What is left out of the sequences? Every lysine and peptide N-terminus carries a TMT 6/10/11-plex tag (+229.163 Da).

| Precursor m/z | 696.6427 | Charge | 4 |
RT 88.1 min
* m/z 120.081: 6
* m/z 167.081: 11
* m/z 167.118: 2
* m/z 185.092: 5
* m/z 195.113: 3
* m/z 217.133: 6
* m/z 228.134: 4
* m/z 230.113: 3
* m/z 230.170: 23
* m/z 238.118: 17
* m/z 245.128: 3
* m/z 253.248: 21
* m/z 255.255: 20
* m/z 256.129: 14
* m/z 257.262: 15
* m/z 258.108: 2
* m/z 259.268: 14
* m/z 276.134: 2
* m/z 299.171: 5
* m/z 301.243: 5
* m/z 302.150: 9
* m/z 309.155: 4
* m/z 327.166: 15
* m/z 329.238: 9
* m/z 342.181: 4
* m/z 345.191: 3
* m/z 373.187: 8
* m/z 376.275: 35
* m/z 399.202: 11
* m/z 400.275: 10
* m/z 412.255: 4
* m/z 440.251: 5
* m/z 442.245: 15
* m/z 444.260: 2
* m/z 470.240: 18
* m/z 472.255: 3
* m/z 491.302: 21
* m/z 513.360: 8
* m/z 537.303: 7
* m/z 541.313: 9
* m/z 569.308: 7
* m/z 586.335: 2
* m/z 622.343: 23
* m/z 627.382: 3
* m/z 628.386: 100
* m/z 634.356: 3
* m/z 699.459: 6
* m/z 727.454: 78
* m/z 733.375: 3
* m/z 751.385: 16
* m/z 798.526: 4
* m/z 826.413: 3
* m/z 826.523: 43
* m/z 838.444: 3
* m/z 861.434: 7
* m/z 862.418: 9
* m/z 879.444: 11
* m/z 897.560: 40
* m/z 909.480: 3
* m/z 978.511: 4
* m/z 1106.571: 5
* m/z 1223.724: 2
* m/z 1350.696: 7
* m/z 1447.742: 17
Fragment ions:
- 376.275: y1
- 491.302: y2
- 622.343: y3
- 751.385: y4
- 879.444: y5
- 978.511: y6
- 1106.571: y8
- 1350.696: y10
- 1447.742: y11
- 329.238: b1
- 400.275: b2
- 513.360: b3
- 628.386: b4
- 727.454: b5
- 826.523: b6
- 897.560: b7
- 1223.724: b11
- 733.375: y4-H2O
- 861.434: y5-H2O
- 862.418: y5-NH3
- 301.243: a1
- 699.459: a5
- 798.526: a6
- 167.081: int PS-H2O
- 167.118: int PP-CO
- 185.092: int PS
- 195.113: int PP
- 217.133: int PF-CO
- 228.134: int VQ
- 230.113: int SAA
- 238.118: int APS-H2O
- 245.128: int PF
- 256.129: int APS
- 258.108: int QE
- 276.134: int FGA
- 299.171: int AVQ
- 302.150: int PFG
- 327.166: int APSA
- 342.181: int PPF
- 373.187: int PFGA
- 399.202: int PPFG
- 440.251: int PSAAL
- 470.240: int PPFGA
- 472.255: int PFGAV
- 537.303: int PSAALP
- 569.308: int PPFGAV
- 120.081: imm(F)
- 230.170: intact tag
Peptide call: VALDVVAPSAALPPFGAVQEMDK - very high, 99%
Chemical formula: C121[13C]8H209N27[15N]2O36S; Calculated mass: 2782.5345 Da; Intensity explained: 84%; Protein: EF-hand domain-containing protein (KIW84_074077, A0A9D4VT33); Taxon: Pisum sativum; Precursor neutral mass: 2782.542 Da

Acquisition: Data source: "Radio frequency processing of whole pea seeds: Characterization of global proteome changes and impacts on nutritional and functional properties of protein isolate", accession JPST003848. This one is from Lathyrus oleraceus subsp. oleraceus. Conditions of this sample: material: seed protein isolate. Proteolysis was carried out with trypsin. Acquisition instrument: Q Exactive.